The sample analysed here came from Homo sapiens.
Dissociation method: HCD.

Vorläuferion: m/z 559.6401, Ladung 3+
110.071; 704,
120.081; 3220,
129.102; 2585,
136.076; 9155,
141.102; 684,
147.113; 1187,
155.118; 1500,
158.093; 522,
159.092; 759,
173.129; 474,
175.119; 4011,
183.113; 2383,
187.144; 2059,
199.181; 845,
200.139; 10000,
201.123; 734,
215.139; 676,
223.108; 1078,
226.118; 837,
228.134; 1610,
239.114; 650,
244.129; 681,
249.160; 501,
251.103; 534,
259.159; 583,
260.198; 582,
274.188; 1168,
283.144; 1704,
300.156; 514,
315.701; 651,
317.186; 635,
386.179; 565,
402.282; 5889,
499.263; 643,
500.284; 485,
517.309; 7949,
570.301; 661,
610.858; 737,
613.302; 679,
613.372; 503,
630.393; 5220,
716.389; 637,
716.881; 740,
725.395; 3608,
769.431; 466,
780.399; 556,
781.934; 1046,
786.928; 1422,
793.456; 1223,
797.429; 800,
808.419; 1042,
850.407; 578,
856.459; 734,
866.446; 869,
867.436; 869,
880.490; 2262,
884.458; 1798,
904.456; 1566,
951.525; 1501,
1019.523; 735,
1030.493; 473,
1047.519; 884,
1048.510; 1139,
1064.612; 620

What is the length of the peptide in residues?
Its length is 14 residues.

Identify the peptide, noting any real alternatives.
NLNDRLASYLDKVR [almost certain]

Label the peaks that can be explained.
136.076 is imm(Y), 158.093 is y1-NH3, 175.119 is y1, 200.139 is a2, 223.108 is int SY-CO, 228.134 is b2, 244.129 is int DK, 251.103 is int SY, 259.159 is y4++, 274.188 is y2, 315.701 is y5++, 386.179 is int NDR, 402.282 is y3, 499.263 is int LNDR, 500.284 is y4-NH3, 517.309 is y4, 610.858 is y10++, 613.302 is b5, 613.372 is y5-NH3, 630.393 is y5, 716.389 is y12-H2O++, 716.881 is y12-NH3++, 725.395 is y12++, 769.431 is a7, 780.399 is b7-NH3, 781.934 is y13++, 793.456 is y6, 797.429 is b7, 856.459 is a8, 866.446 is b8-H2O, 867.436 is b8-NH3, 880.490 is y7, 884.458 is b8, 951.525 is y8, 1019.523 is a9, 1030.493 is b9-NH3, 1047.519 is b9, 1064.612 is y9

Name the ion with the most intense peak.
m/z: 200.139 | Ion: a2 | Description: the first 2 residues (NL), charge 1+, minus CO

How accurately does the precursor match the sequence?
m/z calculated: 559.6408. Resulting error: -1.2 ppm.

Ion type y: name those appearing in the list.
y1, y2, y3, y4, y5, y6, y7, y8, y9, y10, y12 and y13.

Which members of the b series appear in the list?
b2, b5, b7, b8 and b9.